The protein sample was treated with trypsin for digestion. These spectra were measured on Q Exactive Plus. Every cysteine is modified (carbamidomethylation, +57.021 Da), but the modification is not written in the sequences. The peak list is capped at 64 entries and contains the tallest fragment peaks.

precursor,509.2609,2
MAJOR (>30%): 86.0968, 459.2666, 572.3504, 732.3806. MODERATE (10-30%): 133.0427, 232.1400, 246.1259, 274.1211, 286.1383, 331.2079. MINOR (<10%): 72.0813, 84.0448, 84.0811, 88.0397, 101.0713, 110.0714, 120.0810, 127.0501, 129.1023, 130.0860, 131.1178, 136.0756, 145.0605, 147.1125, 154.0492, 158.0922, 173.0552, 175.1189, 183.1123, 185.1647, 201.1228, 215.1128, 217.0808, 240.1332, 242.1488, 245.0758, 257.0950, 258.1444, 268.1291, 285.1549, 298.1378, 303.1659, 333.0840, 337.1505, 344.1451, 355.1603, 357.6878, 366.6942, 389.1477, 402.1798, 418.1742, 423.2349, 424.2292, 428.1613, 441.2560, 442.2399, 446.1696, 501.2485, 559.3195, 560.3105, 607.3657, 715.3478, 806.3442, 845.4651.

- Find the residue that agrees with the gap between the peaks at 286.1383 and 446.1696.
  Gap 160.0313: cysteine (C) with carbamidomethylation, residue mass 160.0306.

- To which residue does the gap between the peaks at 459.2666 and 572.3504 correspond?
  The distance between the peaks is 113.0838, which fits the residue mass of leucine or isoleucine (L/I), 113.0841.

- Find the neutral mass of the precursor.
  M = (m/z − 1.00728) × 2 = 1016.507 Da.

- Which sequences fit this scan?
  - GDLCIQVGR 99%

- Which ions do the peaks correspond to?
  72.0813 (immonium V) | 84.0448 (immonium Q-NH3) | 86.0968 (immonium L/I) | 88.0397 (immonium D) | 101.0713 (immonium Q) | 133.0427 (immonium C(cam)) | 145.0605 (a2) | 158.0922 (y1-NH3) | 173.0552 (b2) | 175.1189 (y1) | 215.1128 (y2-NH3) | 232.1400 (y2) | 242.1488 (int IQ) | 246.1259 (int LC-CO) | 258.1444 (a3) | 268.1291 (b3-H2O) | 274.1211 (int LC) | 285.1549 (int QVG) | 286.1383 (b3) | 331.2079 (y3) | 366.6942 (y6^2) | 389.1477 (int DLC) | 402.1798 (int CIQ) | 418.1742 (a4) | 423.2349 (y7^2) | 428.1613 (b4-H2O) | 441.2560 (y4-H2O) | 442.2399 (y4-NH3) | 446.1696 (b4) | 459.2666 (y4) | 501.2485 (int CIQV) | 572.3504 (y5) | 715.3478 (y6-NH3) | 732.3806 (y6) | 845.4651 (y7)

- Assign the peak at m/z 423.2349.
  m/z 423.2349 is due to y7^2, that is, the last 7 residues (LCIQVGR), charge 2+.

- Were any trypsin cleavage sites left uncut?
  No.